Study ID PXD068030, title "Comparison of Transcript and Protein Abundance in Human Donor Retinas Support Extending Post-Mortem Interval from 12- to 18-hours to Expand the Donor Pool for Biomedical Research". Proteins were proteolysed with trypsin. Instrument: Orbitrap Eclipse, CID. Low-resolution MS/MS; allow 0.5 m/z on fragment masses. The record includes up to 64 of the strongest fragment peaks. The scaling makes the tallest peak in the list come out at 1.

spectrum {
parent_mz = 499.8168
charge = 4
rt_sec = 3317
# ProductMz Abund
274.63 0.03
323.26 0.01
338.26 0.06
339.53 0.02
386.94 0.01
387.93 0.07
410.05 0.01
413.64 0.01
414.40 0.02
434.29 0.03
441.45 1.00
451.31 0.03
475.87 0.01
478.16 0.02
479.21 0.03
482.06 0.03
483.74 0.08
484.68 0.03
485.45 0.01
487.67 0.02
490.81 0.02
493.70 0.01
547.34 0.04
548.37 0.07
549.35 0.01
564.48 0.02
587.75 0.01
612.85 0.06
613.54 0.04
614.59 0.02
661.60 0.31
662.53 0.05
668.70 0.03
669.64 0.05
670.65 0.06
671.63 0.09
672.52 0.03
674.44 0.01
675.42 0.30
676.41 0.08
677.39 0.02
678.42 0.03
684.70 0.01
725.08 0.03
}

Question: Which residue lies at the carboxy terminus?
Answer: K, lysine.

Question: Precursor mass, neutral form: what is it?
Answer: 1995.238 Da, found by subtracting 1.00728 from the m/z and multiplying the difference by 4.

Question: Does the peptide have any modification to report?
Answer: Yes, the following: a TMTpro tag on the N-terminus, a TMTpro tag on K7 and a TMTpro tag on K9.

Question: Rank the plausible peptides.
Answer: {"(+304.21)-EIQPPFK(+304.21)PK(+304.21)": 0.99}

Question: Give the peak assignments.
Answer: [(441.45, "y6 3+"), (661.60, "y6 2+"), (675.42, "b3"), (676.41, "b3 13C"), (548.37, "y2"), (612.85, "y5 2+"), (547.34, "b2"), (725.08, "b7 2+"), (451.31, "y1"), (549.35, "y2 13C")]

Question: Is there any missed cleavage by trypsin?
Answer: No missed cleavages.

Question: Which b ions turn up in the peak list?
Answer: b2, b3 and b7.